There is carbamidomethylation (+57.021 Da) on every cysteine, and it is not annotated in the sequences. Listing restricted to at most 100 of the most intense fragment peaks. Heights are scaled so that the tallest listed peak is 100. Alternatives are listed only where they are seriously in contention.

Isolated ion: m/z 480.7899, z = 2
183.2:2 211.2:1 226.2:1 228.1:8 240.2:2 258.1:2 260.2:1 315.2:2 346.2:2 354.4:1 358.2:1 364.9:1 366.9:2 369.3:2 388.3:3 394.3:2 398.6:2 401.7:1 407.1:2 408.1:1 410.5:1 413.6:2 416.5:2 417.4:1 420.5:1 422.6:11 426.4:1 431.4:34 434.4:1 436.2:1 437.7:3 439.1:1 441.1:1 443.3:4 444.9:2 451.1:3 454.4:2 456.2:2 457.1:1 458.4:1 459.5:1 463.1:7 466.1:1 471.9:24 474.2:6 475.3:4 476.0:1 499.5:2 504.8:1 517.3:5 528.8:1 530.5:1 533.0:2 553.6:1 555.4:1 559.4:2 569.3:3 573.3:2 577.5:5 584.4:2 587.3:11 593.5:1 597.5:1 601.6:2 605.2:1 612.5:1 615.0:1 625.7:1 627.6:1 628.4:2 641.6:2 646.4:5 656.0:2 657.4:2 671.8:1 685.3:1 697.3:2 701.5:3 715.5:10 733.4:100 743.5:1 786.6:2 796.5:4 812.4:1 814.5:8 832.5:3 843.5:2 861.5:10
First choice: VKSEEKIK
Assignment confidence: firm, 99%
Matched intensity: 59%; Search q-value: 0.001; Organism: Pogona vitticeps; Neutral mass: 959.565 Da; Residues the ladder does not order: none
Peaks accounted for: b2 = 228.1 | b3 = 315.2 | y3 = 388.3 | y7++ = 431.4 | p-H2O++ = 471.9 | y4 = 517.3 | y5 = 646.4 | b6 = 701.5 | y6-H2O = 715.5 | y6 = 733.4 | b7-H2O = 796.5 | b7 = 814.5 | y7 = 861.5

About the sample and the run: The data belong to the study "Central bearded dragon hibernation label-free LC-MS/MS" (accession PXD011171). Biological source: Pogona vitticeps. Protease: trypsin. These spectra were measured on Orbitrap Fusion Lumos. The fragment scans are low resolution (about ±0.5 m/z).